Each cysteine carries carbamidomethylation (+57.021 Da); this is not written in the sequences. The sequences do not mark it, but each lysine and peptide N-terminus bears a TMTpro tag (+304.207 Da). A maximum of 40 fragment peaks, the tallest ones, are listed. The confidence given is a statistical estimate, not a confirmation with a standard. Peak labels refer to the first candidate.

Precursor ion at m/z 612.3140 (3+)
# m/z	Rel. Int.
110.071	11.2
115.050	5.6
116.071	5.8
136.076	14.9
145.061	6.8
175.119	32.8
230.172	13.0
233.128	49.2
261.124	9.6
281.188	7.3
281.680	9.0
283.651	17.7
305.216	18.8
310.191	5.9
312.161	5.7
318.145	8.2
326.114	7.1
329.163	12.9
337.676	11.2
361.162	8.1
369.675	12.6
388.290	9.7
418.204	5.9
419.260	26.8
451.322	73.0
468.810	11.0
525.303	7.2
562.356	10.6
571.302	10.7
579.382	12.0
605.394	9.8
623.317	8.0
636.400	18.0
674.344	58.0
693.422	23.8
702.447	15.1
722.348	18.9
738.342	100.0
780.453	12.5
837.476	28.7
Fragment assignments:
- 451.322: y1+ +K
- 579.382: y2+ +Q
- 636.400: y3+ +G
- 693.422: y4+ +G
- 780.453: y5+ +S
- 837.476: y6+ +G
- 419.260: b1+ +N
- 623.317: b3+ +M(ox)G
- 738.342: b4+ +D
- 562.356: y2-NH3+
- 281.680: y2-NH3++
- 310.191: y3-NH3++
- 674.344: b4-CH4SO+
- 115.050: internal GG
- 145.061: internal GS
- 233.128: internal PY-CO
- 261.124: internal PY
- 318.145: internal PYG
- 136.076: imm. Y
- 305.216: whole tag
Likeliest peptide: NM(ox)GDPYGSGGQK (prob. 99%)
Theoretical neutral mass: 1833.9176 Da
Error: +1.4 ppm
Intensity explained: 68%
Measured neutral mass: 1833.920 Da
Specificity: one end was not made by the enzyme

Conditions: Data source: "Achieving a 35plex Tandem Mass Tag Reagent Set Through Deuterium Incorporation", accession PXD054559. The origin of the sample is Homo sapiens. The sample: material: cells. The proteins underwent trypsin digestion. Fragmentation type: HCD.